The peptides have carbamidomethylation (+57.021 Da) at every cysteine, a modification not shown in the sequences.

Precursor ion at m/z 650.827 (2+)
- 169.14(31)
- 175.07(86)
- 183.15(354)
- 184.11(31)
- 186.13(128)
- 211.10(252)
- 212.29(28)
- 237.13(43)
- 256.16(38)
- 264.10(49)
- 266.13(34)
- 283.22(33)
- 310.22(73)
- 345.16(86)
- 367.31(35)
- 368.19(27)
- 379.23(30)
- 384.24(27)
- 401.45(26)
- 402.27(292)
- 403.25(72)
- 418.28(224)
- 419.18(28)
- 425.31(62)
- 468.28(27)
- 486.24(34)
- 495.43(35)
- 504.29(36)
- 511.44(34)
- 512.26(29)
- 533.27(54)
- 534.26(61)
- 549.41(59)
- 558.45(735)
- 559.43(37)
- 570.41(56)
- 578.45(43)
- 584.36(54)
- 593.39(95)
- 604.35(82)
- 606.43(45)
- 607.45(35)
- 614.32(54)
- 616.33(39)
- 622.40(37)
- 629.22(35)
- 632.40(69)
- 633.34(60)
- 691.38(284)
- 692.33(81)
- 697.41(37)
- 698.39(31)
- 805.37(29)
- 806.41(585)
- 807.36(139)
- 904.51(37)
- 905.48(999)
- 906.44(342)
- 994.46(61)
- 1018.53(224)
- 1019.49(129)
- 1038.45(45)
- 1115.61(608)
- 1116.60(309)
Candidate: GKPIVN[+0.9840]SADAGDR
Probability: 98%
Mods: deamidation on N6 | Bond coverage: 10 of 12 | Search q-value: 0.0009 | Neutral mass: 1299.639 Da | Residues the ladder does not order: A10-D12
Annotation:
169.14  b_2-NH3
175.07  y_1
186.13  b_2
266.13  b_3-NH3
283.22  b_3
379.23  b_4-NH3
418.28  y_4
419.18  y_4 isotope
495.43  b_5
533.27  y_5
558.45  y_11++
593.39  b_6-NH3
604.35  y_6
622.40  y_12++
691.38  y_7
692.33  y_7 isotope
697.41  b_7
806.41  y_8
807.36  y_8 isotope
905.48  y_9
906.44  y_9 isotope
994.46  b_11-NH3
1018.53  y_10
1019.49  y_10 isotope
1115.61  y_11
1116.60  y_11 isotope

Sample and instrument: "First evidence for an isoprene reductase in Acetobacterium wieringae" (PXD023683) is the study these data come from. Experimental condition: organism: enrichment culture (Acetobacterium wieringae and Comamonas sp.); material: cells; medium: H2/bicarbonate minimal medium; treatment: isoprene; time: 10 days. Digested with trypsin. Recorded with HCD fragmentation (instrument: Orbitrap Fusion Lumos). Low-resolution MS/MS; allow 0.5 m/z on fragment masses.